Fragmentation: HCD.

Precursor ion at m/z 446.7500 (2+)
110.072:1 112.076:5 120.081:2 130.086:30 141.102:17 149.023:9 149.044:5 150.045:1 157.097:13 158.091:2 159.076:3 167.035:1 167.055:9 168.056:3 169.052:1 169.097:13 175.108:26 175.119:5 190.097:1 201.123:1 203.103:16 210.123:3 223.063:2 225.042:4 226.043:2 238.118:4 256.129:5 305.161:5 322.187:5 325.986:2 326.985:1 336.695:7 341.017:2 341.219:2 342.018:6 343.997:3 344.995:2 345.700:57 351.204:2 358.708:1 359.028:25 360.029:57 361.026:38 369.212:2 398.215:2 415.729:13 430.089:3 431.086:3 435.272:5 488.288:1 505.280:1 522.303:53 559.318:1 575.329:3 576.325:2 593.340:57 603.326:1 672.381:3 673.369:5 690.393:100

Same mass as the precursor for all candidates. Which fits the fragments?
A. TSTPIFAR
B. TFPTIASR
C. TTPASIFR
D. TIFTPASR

The answer is C. How many b and y ions does each candidate match? 1 for A, 1 for B, 8 for C and 1 for D.

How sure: 99%
Ion assignments: 175.119 (y1+ +R); 322.187 (y2+ +F); 435.272 (y3+ +I); 522.303 (y4+ +S); 593.340 (y5+ +A); 690.393 (y6+ +P); 345.700 (y6++); 203.103 (b2+ +TT); 158.091 (y1-NH3+); 305.161 (y2-NH3+); 505.280 (y4-NH3+); 575.329 (y5-H2O+); 672.381 (y6-H2O+); 673.369 (y6-NH3+); 336.695 (y6-H2O++); 175.108 (a2+); 141.102 (internal PA-CO); 159.076 (internal AS); 169.097 (internal PA); 201.123 (internal SI); 238.118 (internal PAS-H2O); 256.129 (internal PAS); 369.212 (internal PASI); 120.081 (imm(F))